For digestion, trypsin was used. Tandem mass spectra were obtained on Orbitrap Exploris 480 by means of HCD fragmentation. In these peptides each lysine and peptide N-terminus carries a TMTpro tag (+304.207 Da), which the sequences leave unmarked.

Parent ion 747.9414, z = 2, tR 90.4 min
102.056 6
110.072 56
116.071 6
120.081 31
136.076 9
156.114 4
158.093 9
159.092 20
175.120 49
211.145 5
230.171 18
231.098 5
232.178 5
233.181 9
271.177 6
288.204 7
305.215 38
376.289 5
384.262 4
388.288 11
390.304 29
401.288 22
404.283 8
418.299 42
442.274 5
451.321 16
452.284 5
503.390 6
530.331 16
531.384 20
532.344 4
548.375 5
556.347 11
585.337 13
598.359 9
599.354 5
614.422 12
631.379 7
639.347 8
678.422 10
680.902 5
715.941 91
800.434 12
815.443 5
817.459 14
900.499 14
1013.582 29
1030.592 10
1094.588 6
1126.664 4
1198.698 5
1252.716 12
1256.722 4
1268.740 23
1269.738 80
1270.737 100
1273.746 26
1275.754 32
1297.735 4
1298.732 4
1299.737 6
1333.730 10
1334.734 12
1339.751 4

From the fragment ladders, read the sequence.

Precursor: m/z 747.9414; charge: 2+; neutral mass: 1493.868 Da.

The y series goes from the C-terminus, and its starting value is water plus a proton (19.018):
y1 175.120: +156.102 = R
y2 288.204: +113.084 = L/I
y3 401.288: +113.084 = L/I
y4 530.331: +129.043 = E
y5 631.379: +101.048 = T
y6 817.459: +186.080 = W
MH+ - last y ion: 677.42 = an open gap

b fragments, read from the N-terminus, starting with one proton (1.007):
b1 418.299: +417.292 = L/I with the terminal +304.21
b2 531.384: +113.085 = L/I
b3 678.422: +147.038 = M(+15.99)
b(n) 1094.588: +416.166 = an open gap
Final b -> MH+ less water: 382.28 = an open gap

We match the spectrum to ILM(+15.99)WTELIR, calculated mass 1493.860 Da. The mass differences alone cannot distinguish L from I.

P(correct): 99%
Interpreted peaks: y1 = 175.120, y2 = 288.204, y3 = 401.288, y4 = 530.331, y5 = 631.379, y6 = 817.459, b1 = 418.299, b2 = 531.384, b3 = 678.422, b6 = 1094.588, y1-NH3 = 158.093, y2-NH3 = 271.177, y3-NH3 = 384.262, y6-NH3 = 800.434, y7-CH4SO = 900.499, y8-CH4SO = 1013.582, b3-CH4SO = 614.422, b6-CH4SO = 1030.592, a1 = 390.304, a2 = 503.390, precursor-CH4SO^2 = 715.941, immonium E = 102.056, immonium W = 159.092, cleaved tag = 305.215